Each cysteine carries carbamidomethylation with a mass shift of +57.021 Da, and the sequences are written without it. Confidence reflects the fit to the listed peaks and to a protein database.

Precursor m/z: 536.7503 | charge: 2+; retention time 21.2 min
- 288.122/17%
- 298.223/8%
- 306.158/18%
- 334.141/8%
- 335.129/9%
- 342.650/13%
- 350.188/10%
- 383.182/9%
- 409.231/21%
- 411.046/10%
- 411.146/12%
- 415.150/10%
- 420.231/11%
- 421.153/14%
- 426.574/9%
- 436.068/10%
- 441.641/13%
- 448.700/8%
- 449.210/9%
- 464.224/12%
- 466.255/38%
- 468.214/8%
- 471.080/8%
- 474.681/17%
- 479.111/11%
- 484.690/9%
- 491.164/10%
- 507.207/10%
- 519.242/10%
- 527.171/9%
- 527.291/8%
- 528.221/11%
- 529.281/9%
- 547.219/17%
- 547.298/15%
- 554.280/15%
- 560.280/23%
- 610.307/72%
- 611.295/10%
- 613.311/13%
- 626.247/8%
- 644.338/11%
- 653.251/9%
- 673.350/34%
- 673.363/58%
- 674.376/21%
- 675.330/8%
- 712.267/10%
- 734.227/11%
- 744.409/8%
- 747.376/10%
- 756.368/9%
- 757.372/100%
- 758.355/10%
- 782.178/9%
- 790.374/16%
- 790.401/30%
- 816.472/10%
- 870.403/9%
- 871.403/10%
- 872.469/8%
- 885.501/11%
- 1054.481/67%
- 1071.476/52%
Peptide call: EWFGSGPHR - high
Theoretical neutral mass: 1071.4886 Da | Matched intensity: 21% | Source protein: FtsZ-localized protein C (fzlC, A0A0H3C3S1)
Assigned peaks: 409.231: y3, 466.255: y4, 610.307: y6, 757.372: y7

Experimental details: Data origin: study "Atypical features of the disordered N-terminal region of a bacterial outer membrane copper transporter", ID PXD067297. The sample material stems from Caulobacter vibrioides NA1000. The sample: strain: NA1000; medium: PYE. The peptides come from proteins digested with trypsin. Acquisition was done on timsTOF Pro.